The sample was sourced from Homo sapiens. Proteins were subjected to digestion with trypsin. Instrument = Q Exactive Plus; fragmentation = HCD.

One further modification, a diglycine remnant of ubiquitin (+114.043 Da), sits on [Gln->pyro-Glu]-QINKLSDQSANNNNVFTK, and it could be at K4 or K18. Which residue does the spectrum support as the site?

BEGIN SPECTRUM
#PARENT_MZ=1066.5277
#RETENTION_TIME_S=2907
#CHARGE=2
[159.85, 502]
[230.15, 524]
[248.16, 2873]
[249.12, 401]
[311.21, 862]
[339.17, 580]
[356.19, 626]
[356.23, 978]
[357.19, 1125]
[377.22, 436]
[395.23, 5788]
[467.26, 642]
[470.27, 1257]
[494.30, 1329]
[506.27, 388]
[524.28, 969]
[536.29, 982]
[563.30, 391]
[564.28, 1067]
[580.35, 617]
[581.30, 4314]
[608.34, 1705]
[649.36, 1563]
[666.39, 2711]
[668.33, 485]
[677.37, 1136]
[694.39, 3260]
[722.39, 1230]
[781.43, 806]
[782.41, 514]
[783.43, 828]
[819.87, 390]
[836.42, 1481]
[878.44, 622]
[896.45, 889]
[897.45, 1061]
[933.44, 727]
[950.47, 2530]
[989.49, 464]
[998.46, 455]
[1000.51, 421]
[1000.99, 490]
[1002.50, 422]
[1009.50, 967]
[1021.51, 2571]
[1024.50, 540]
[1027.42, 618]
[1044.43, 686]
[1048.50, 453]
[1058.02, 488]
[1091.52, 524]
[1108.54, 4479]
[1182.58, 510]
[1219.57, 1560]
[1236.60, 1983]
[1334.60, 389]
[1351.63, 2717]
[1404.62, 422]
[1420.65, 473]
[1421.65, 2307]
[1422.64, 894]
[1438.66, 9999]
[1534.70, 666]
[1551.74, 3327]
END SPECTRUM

The site of modification is K4; the peptide is [Gln->pyro-Glu]-QINK[GG]LSDQSANNNNVFTK. ion(s): y_3+ at 395.23, y_10+ at 1108.54 and y_13+ at 1438.66 | fits: K4 | does not fit: K18.

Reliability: confident, 99%
Identified fragments:
230.15,y_2-H2O+
248.16,y_2+
249.12,internal FT
339.17,b_3+
356.23,internal K[GG]L
357.19,internal NK[GG]
377.22,y_3-H2O+
395.23,y_3+
470.27,internal INK[GG]
494.30,y_4+
563.30,b_4-H2O+
564.28,b_4-NH3+
581.30,b_4+
608.34,y_5+
666.39,a_5+
677.37,b_5-NH3+
694.39,b_5+
722.39,y_6+
781.43,b_6+
819.87,b_14++
836.42,y_7+
878.44,b_7-H2O+
896.45,b_7+
897.45,y_15++
933.44,y_8-NH3+
950.47,y_8+
1002.50,y_17-NH3++
1021.51,y_9+
1024.50,b_8+
1058.02,p-NH3++
1091.52,y_10-NH3+
1108.54,y_10+
1182.58,b_10+
1219.57,y_11-NH3+
1236.60,y_11+
1334.60,y_12-NH3+
1351.63,y_12+
1420.65,y_13-H2O+
1421.65,y_13-NH3+
1438.66,y_13+
1534.70,y_14-NH3+
1551.74,y_14+